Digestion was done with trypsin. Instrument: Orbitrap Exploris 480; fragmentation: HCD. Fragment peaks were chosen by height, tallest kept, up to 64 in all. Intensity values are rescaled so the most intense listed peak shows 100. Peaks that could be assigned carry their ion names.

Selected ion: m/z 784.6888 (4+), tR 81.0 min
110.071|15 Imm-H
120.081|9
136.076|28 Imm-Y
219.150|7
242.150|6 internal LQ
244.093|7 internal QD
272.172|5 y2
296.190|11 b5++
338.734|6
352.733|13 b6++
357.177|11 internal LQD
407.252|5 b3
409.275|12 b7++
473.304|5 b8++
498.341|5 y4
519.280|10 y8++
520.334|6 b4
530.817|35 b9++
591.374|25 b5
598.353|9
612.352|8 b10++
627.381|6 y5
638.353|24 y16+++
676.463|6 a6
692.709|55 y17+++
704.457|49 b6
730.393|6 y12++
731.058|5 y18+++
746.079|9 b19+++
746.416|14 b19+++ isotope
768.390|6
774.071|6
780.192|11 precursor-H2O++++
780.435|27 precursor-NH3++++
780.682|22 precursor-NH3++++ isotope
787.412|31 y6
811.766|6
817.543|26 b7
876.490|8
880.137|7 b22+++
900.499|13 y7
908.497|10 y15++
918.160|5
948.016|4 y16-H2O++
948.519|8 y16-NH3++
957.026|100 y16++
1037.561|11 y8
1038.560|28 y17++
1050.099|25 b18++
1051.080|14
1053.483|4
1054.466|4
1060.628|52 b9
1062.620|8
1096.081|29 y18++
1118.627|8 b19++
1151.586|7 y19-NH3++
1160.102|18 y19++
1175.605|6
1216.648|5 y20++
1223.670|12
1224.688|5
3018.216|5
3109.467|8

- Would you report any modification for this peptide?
  Yes: carbamidomethylation on C21.

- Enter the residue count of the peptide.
  It contains 26 residues.

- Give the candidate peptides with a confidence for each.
  RHILAILQDYPSLRPPIDHLC(cam)ELLPR, probability 0.99

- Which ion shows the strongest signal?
  m/z 957.026 is y16++: the last 16 residues (PSLRPPIDHLCELLPR), charge 2+.

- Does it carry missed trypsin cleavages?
  1 in total, after R1.

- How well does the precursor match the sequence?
  Expected m/z 784.6867; deviation +2.7 ppm.

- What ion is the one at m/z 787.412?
  Assignment for m/z 787.412: y6, i.e. the last 6 residues (CELLPR), charge 1+.